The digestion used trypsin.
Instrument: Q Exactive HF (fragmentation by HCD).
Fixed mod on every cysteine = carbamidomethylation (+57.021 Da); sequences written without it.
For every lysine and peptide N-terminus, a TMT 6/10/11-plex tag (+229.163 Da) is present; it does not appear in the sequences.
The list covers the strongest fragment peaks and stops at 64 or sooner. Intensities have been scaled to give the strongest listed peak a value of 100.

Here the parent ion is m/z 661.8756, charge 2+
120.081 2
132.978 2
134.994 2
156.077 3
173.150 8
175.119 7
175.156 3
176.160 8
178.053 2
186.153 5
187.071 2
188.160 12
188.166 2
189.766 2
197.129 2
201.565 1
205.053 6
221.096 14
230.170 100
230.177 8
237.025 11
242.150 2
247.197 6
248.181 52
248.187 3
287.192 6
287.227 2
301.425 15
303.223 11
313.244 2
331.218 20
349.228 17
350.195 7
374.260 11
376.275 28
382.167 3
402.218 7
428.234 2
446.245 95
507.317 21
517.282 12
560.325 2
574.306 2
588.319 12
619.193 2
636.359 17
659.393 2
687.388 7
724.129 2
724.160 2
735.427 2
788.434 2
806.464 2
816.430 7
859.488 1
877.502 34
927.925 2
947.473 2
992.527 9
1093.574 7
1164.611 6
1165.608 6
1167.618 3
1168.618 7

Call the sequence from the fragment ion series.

At charge 2+, a precursor m/z of 661.8756 gives a neutral mass of 1321.737 Da.

y ions read from the C-terminal end; the starting point is water plus a proton (19.018):
y1 376.275: +357.257 = K(+229.16)
y2 507.317: +131.042 = M
y3 636.359: +129.042 = E
y4 735.427: +99.068 = V
y5 806.464: +71.037 = A
y6 877.502: +71.038 = A
y7 992.527: +115.025 = D
The whole peptide (MH+) lies 330.22 above the last y ion, matching T with the terminal +229.16

b ions in order from the N-terminus, measured from a proton (1.007):
b1 331.218: +330.211 = T with the terminal +229.16
b2 446.245: +115.027 = D
b3 517.282: +71.037 = A
b4 588.319: +71.037 = A
b5 687.388: +99.069 = V
b6 816.430: +129.042 = E
b7 947.473: +131.043 = M
Taking water and the last b ion from MH+ leaves 357.26 = K(+229.16)

The peptide in the match is TDAAVEMK, at 1321.732 Da by calculation.

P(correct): 0.99
Fragment matches: 187.07 int DA, 230.17 tag ion, 242.15 int AAV, 303.22 a1, 331.22 b1, 376.28 y1, 428.23 b2-H2O, 446.25 b2, 507.32 y2, 517.28 b3, 560.33 a4, 588.32 b4, 636.36 y3, 659.39 a5, 687.39 b5, 735.43 y4, 788.43 a6, 806.46 y5, 816.43 b6, 859.49 y6-H2O, 877.50 y6, 947.47 b7, 992.53 y7